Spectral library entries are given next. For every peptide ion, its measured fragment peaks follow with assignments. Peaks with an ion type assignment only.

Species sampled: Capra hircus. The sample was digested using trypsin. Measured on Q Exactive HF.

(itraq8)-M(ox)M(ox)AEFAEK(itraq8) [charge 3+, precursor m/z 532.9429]
pico 102.055 intens. 33 "immonium E"; pico 305.209 intens. 27 "intact tag"; pico 451.314 intens. 48 "y1"; pico 452.244 intens. 100 "b1"; pico 535.283 intens. 22 "b2-CH4SO"; pico 562.349 intens. 11 "y2-H2O";
pico 580.360 intens. 26 "y2"; pico 599.279 intens. 30 "b2"; pico 606.317 intens. 14 "b3-CH4SO"; pico 642.324 intens. 6 "a3"; pico 651.396 intens. 22 "y3"; pico 670.315 intens. 20 "b3";
pico 735.361 intens. 30 "b4-CH4SO"; pico 798.464 intens. 8 "y4"; pico 799.354 intens. 23 "b4"
Probability: 99%

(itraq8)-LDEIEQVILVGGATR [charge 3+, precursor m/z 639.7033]
pico 101.071 intens. 22 "immonium Q"; pico 102.055 intens. 30 "immonium E"; pico 112.087 intens. 4 "immonium R-NH3"; pico 129.066 intens. 12 "int(GA)"; pico 158.092 intens. 8 "y1-NH3"; pico 175.119 intens. 22 "y1";
pico 185.165 intens. 12 "int(VI-CO)"; pico 186.087 intens. 4 "int(GGA)"; pico 199.180 intens. 12 "int(IL-CO)"; pico 213.159 intens. 7 "int(VI)"; pico 214.118 intens. 5 "int(VGG)"; pico 227.176 intens. 5 "int(IL)";
pico 240.098 intens. 16 "int(EQ-H2O)"; pico 243.134 intens. 5 "int(EI)"; pico 245.077 intens. 4 "int(DE)"; pico 258.108 intens. 8 "int(EQ)"; pico 259.140 intens. 16 "y2-NH3"; pico 276.166 intens. 4 "y2";
pico 287.135 intens. 6 "int(GGAT)"; pico 305.210 intens. 7 "intact tag"; pico 330.178 intens. 5 "y3-NH3"; pico 387.198 intens. 3 "y4-NH3"; pico 390.299 intens. 5 "a1"; pico 404.225 intens. 13 "y4";
pico 418.293 intens. 27 "b1"; pico 444.222 intens. 9 "y5-NH3"; pico 461.246 intens. 65 "y5"; pico 533.320 intens. 45 "b2"; pico 543.289 intens. 3 "y6-NH3"; pico 560.315 intens. 60 "y6";
pico 634.364 intens. 10 "a3"; pico 662.362 intens. 100 "b3"; pico 673.399 intens. 64 "y7"; pico 775.446 intens. 54 "b4"; pico 786.483 intens. 48 "y8"; pico 885.555 intens. 13 "y9";
pico 904.489 intens. 38 "b5"; pico 1004.549 intens. 9 "a6"; pico 1013.606 intens. 6 "y10"; pico 1032.549 intens. 54 "b6"; pico 1131.619 intens. 15 "b7"
Probability: 99%

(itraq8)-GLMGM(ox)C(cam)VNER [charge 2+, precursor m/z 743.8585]
pico 104.053 intens. 12 "immonium M"; pico 112.087 intens. 16 "immonium R-NH3"; pico 133.043 intens. 22 "immonium C(cam)"; pico 158.093 intens. 15 "y1-NH3"; pico 175.119 intens. 98 "y1"; pico 304.162 intens. 14 "y2";
pico 362.230 intens. 100 "b1"; pico 401.180 intens. 25 "y3-NH3"; pico 418.205 intens. 14 "y3"; pico 447.318 intens. 44 "a2"; pico 475.314 intens. 65 "b2"; pico 517.271 intens. 26 "y4";
pico 578.359 intens. 11 "a3"; pico 606.355 intens. 31 "b3"; pico 663.376 intens. 26 "b4"; pico 677.309 intens. 26 "y5"; pico 711.860 intens. 98 "parent-CH4SO²⁺"; pico 746.412 intens. 20 "b5-CH4SO";
pico 760.342 intens. 16 "y6-CH4SO"; pico 810.418 intens. 10 "b5"; pico 817.357 intens. 58 "y7-CH4SO"; pico 948.401 intens. 61 "y8-CH4SO"; pico 1061.483 intens. 35 "y9-CH4SO"
Probability: 99%

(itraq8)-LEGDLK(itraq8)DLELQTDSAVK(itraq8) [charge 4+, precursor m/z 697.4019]
pico 101.071 intens. 19 "immonium Q"; pico 102.055 intens. 14 "immonium E"; pico 217.080 intens. 9 "int(TD)"; pico 242.151 intens. 13 "int(LQ)"; pico 390.298 intens. 9 "a1"; pico 418.295 intens. 29 "b1";
pico 451.315 intens. 100 "y1"; pico 547.338 intens. 17 "b2"; pico 548.330 intens. 10 "int(K(itraq8)D)"; pico 550.383 intens. 47 "y2"; pico 621.419 intens. 11 "y3"; pico 632.888 intens. 24 "b6²⁺";
pico 661.415 intens. 6 "int(DLK(itraq8))"; pico 690.399 intens. 93 "b7²⁺"; pico 708.450 intens. 12 "y4"; pico 719.383 intens. 38 "b4"; pico 802.463 intens. 6 "b9-H2O²⁺"; pico 811.463 intens. 81 "b9²⁺";
pico 823.484 intens. 6 "y5"; pico 832.466 intens. 12 "b5"; pico 868.000 intens. 21 "b10²⁺"; pico 924.532 intens. 13 "y6"; pico 932.041 intens. 6 "b11²⁺"
Probability: 99%

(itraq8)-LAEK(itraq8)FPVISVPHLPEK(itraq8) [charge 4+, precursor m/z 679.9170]
pico 110.071 intens. 36 "immonium H"; pico 169.134 intens. 8 "int(PV-CO)"; pico 197.129 intens. 13 "int(PV)"; pico 207.124 intens. 24 "int(PH-CO)"; pico 235.119 intens. 67 "int(PH)"; pico 305.209 intens. 21 "intact tag";
pico 310.210 intens. 5 "int(PVI)"; pico 339.209 intens. 15 "y3²⁺"; pico 348.203 intens. 9 "int(PHL)"; pico 418.292 intens. 22 "b1"; pico 451.315 intens. 43 "y1"; pico 489.333 intens. 7 "b2";
pico 525.838 intens. 51 "b4²⁺"; pico 580.357 intens. 13 "y2"; pico 599.373 intens. 100 "b5²⁺"; pico 618.377 intens. 11 "b3"; pico 647.902 intens. 12 "b6²⁺"; pico 677.409 intens. 88 "y3";
pico 697.434 intens. 63 "b7²⁺"; pico 753.970 intens. 21 "b8²⁺"; pico 788.485 intens. 49 "b9-H2O²⁺"; pico 790.496 intens. 14 "y4"; pico 797.491 intens. 29 "b9²⁺"; pico 838.024 intens. 14 "b10-H2O²⁺";
pico 1024.604 intens. 11 "y6"
Probability: 99%